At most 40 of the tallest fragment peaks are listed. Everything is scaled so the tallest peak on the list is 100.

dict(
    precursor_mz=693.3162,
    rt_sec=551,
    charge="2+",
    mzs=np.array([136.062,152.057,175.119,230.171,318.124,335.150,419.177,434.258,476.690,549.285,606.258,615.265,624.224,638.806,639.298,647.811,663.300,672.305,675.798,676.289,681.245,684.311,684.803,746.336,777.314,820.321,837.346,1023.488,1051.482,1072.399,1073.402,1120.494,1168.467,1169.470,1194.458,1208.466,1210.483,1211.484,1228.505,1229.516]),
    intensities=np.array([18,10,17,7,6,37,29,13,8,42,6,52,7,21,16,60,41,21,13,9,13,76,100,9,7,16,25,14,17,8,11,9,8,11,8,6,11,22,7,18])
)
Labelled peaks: {"175.12": "y1", "318.12": "y2-NH3", "335.15": "y2", "419.18": "y6++", "434.26": "b1", "476.69": "y7++", "549.29": "b2", "606.26": "b7++", "624.22": "y4", "684.31": "precursor-H2O++", "684.80": "precursor-NH3++", "820.32": "y6-NH3", "837.35": "y6", "1023.49": "a6", "1051.48": "b6"}
Rank 1: (tmtpro)-EDGRC(cam)EC(cam)R (almost certain)
Mods: a TMTpro tag on the N-terminus, carbamidomethylation on C5 and carbamidomethylation on C7 | Molecular formula: C46[13C]7H89N17[15N]2O20S2 | Calculated monoisotopic mass: 1384.6148 Da | Precursor mass error: +2.2 ppm | Bonds covered: 5 of 7 | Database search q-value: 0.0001 | Protein: Laminin subunit gamma-1 (Lamc1, F8VQJ3) | Location: 995-1002 | Organism: Mus musculus | Observed mass: 1384.618 Da

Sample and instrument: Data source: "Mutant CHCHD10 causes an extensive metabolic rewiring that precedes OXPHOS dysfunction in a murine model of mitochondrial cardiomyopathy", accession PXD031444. Sample organism: Mus musculus. Experimental condition: material: heart. For digestion, trypsin was used. Spectra from Orbitrap Fusion Lumos, fragmentation method HCD.